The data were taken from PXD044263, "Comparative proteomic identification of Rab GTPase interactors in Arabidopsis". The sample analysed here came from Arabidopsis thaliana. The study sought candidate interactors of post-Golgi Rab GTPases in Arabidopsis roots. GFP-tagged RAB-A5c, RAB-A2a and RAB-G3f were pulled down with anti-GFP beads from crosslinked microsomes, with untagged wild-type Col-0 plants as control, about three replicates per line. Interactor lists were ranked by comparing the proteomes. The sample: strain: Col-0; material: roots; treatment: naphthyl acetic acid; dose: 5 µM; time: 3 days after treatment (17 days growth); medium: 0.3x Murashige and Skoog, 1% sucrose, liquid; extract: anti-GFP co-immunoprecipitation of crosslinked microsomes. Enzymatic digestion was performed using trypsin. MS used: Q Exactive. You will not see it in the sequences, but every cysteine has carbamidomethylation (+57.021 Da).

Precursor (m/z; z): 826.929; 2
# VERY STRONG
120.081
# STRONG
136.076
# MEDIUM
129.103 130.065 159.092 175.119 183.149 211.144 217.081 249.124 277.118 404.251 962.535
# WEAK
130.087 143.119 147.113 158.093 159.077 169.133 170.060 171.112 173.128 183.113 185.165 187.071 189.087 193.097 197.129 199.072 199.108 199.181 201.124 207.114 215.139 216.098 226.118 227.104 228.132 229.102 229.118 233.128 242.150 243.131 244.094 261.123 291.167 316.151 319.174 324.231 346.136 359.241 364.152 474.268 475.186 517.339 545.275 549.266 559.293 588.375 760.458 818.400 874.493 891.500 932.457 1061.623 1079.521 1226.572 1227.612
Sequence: FESEVVAMTAALLGSK
Certainty: high
Chemical formula: C73H121N17O24S
Explained intensity: 54%
Fragment matches: y1+ at 147.113, y3+ at 291.167, y4+ at 404.251, y5+ at 517.339, y6+ at 588.375, y8+ at 760.458, y9+ at 891.500, y10+ at 962.535, b2+ at 277.118, b3+ at 364.152, y1-H2O+ at 129.103, y1-NH3+ at 130.087, b3-H2O+ at 346.136, b4-H2O+ at 475.186, a2+ at 249.124, internal VA-CO at 143.119, internal VA at 171.112, internal ES-CO at 189.087, internal ES-H2O at 199.072, internal EV-CO at 201.124, internal ES at 217.081, internal EV at 229.118, internal SEV at 316.151, immonium F at 120.081